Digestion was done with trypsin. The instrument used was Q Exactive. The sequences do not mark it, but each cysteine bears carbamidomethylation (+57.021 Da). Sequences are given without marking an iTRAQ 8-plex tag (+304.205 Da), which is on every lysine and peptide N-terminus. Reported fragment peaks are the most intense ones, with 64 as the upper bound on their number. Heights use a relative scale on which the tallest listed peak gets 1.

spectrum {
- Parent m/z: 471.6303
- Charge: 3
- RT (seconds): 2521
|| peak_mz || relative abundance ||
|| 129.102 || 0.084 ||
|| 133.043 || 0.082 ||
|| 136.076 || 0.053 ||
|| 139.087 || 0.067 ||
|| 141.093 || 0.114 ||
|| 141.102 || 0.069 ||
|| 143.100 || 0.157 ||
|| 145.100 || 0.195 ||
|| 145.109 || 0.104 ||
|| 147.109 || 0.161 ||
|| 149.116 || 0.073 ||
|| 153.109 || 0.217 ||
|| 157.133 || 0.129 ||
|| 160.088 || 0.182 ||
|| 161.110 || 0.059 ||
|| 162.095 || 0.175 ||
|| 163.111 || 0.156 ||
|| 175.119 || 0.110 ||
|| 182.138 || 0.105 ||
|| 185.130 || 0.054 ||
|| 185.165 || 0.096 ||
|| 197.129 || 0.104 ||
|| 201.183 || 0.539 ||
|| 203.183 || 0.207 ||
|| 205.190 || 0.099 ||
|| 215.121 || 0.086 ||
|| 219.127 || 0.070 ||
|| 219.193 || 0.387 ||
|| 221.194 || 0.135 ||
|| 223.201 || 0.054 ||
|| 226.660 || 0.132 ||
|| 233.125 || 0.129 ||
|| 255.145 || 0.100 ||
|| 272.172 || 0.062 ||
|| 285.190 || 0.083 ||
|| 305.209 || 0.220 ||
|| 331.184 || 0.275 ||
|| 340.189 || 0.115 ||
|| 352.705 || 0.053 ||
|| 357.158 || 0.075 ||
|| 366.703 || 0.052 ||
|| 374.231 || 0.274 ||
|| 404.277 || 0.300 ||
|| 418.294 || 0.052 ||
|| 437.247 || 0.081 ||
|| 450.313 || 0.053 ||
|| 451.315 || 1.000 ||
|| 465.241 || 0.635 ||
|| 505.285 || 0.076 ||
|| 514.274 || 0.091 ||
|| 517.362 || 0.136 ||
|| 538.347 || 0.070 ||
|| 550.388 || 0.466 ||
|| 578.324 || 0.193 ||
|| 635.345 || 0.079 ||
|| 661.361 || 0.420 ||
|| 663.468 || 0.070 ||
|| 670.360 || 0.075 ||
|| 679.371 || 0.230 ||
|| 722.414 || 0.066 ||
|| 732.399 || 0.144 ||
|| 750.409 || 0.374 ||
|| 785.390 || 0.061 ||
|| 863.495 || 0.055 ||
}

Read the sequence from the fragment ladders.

With m/z 471.6303 and charge 3+, the precursor has a neutral mass of 1411.869 Da.

y ladder, starting at 19.018 for water plus a proton, read from the C-terminus:
y1 451.315: +432.297 = K(+304.21)
y2 550.388: +99.073 = V
y3 663.468: +113.080 = L/I
From the final y ion to the full peptide (MH+): 749.41 = a gap (residues unknown)

Take a proton (1.007) as the start and read the b series from the N-terminus:
b1 465.241: +464.234 = C(+57.02) with the terminal +304.21
b2 578.324: +113.083 = L/I
b3 679.371: +101.047 = T
b4 750.409: +71.038 = A
b5 863.495: +113.086 = L/I
From the final b ion to the full peptide (MH+, water subtracted): 531.37 = a gap (could be K(+304.21) + V, in either order)

The matching peptide is CLTAIVK; 1411.868 Da is its calculated mass. The ladders do not distinguish L from I.

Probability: 99%
Assignments:
451.315: y1+
550.388: y2+
663.468: y3+
465.241: b1+
578.324: b2+
679.371: b3+
750.409: b4+
863.495: b5+
661.361: b3-H2O+
732.399: b4-H2O+
437.247: a1+
722.414: a4+
133.043: immonium C(cam)
305.209: cleaved tag